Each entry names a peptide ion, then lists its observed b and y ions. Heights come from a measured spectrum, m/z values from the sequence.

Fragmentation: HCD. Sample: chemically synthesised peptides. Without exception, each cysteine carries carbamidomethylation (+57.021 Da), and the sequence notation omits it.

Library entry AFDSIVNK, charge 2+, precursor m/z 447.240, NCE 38
[822.44, 2] = y7; [675.37, 28] = y6; [560.34, 19] = y5; [473.31, 8] = y4; [421.17, 1] = b4; [360.22, 51] = y3; [334.14, 6] = b3; [261.16, 100] = y2; [219.11, 22] = b2; [147.11, 23] = y1

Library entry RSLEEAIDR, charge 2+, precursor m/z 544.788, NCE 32
[932.47, 20] = y8; [914.46, 66] = b8; [845.44, 6] = y7; [799.43, 12] = b7; [732.35, 4] = y6; [686.35, 17] = b6; [615.31, 16] = b5; [603.31, 10] = y5; [486.27, 9] = b4; [474.27, 12] = y4;
[403.23, 2] = y3; [357.22, 2] = b3; [343.68, 2] = b6(2+); [290.15, 3] = y2; [244.14, 2] = b2; [175.12, 100] = y1

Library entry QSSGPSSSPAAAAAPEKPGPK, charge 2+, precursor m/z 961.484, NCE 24
[1524.73, 11] = b17; [1378.73, 20] = y15; [1291.70, 29] = y14; [1204.67, 100] = y13; [1170.54, 27] = b14; [1099.50, 22] = b13; [1036.58, 19] = y11; [1028.46, 14] = b12; [965.54, 34] = y10; [897.46, 35] = y20(2+);
[894.50, 26] = y9; [853.94, 24] = y19(2+); [823.47, 35] = y8; [810.42, 21] = y18(2+); [781.91, 16] = y17(2+); [752.43, 86] = y7; [718.30, 22] = b8; [602.84, 20] = y13(2+); [526.33, 19] = y5; [398.24, 39] = y4

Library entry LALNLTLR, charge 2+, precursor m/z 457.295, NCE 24
[800.50, 40] = y7; [729.46, 100] = y6; [616.38, 68] = y5; [525.34, 2] = b5; [502.33, 28] = y4; [412.26, 6] = b4; [400.75, 2] = y7(2+); [389.25, 26] = y3; [365.23, 19] = y6(2+); [298.21, 9] = b3;
[288.20, 6] = y2; [185.13, 62] = b2; [175.12, 5] = y1

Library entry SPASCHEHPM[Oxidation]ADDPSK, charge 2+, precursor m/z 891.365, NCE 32
[1451.53, 29] = b13; [1336.50, 12] = b12; [1013.44, 8] = y9; [906.35, 37] = b8; [876.38, 22] = y8; [769.29, 14] = b7; [763.80, 6] = y13(2+); [726.27, 12] = b13(2+); [640.25, 11] = b6; [632.29, 7] = y6;
[561.25, 6] = y5; [446.22, 17] = y4; [331.20, 100] = y3; [256.13, 5] = b3; [234.14, 13] = y2; [185.09, 7] = b2; [147.11, 8] = y1

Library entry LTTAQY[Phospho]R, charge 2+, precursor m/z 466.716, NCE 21
[819.34, 18] = y6; [718.29, 100] = y5; [617.24, 28] = y4; [546.21, 20] = y3; [418.15, 7] = y2; [410.17, 12] = y6(2+); [387.22, 1] = b4; [359.65, 29] = y5(2+); [215.14, 43] = b2

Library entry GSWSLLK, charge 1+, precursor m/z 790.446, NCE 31
[646.39, 49] = y5; [644.34, 49] = b6; [531.26, 88] = b5; [460.31, 68] = y4; [418.17, 58] = b4; [373.28, 52] = y3; [260.20, 100] = y2; [147.11, 32] = y1

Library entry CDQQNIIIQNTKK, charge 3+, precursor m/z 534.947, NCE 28
[1071.65, 2] = y9; [957.61, 4] = y8; [872.39, 8] = b7; [844.53, 63] = y7; [759.31, 41] = b6; [731.44, 100] = y6; [721.90, 14] = y12(2+); [664.39, 12] = y11(2+); [646.22, 61] = b5; [618.36, 32] = y5;
[600.36, 10] = y10(2+); [536.33, 8] = y9(2+); [532.18, 12] = b4; [490.30, 13] = y4; [479.31, 3] = y8(2+); [422.77, 15] = y7(2+); [404.12, 9] = b3; [376.26, 3] = y3; [366.22, 16] = y6(2+); [309.68, 3] = y5(2+);
[276.06, 11] = b2; [275.21, 3] = y2; [147.11, 7] = y1

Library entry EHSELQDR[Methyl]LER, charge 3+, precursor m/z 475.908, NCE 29
[648.84, 2] = y10(2+); [580.31, 100] = y9(2+); [536.79, 13] = y8(2+); [472.27, 12] = y7(2+); [417.25, 1] = y3; [415.73, 3] = y6(2+); [294.18, 8] = y4(2+); [267.11, 11] = b2; [175.12, 5] = y1

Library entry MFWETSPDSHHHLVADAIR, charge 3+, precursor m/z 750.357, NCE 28
[1255.67, 2] = y11; [1168.63, 1] = y10; [1059.51, 10] = y18(2+); [1031.57, 11] = y9; [985.98, 85] = y17(2+); [894.52, 16] = y8; [892.94, 73] = y16(2+); [828.42, 100] = y15(2+); [777.89, 48] = y14(2+); [757.46, 12] = y7;
[734.38, 64] = y13(2+); [695.29, 3] = b5; [685.85, 4] = y12(2+); [644.37, 12] = y6; [628.34, 17] = y11(2+); [594.24, 9] = b4; [584.82, 4] = y10(2+); [545.30, 8] = y5; [516.29, 4] = y9(2+); [474.27, 3] = y4;
[465.20, 15] = b3; [447.76, 5] = y8(2+); [359.24, 18] = y3; [279.12, 26] = b2; [175.12, 6] = y1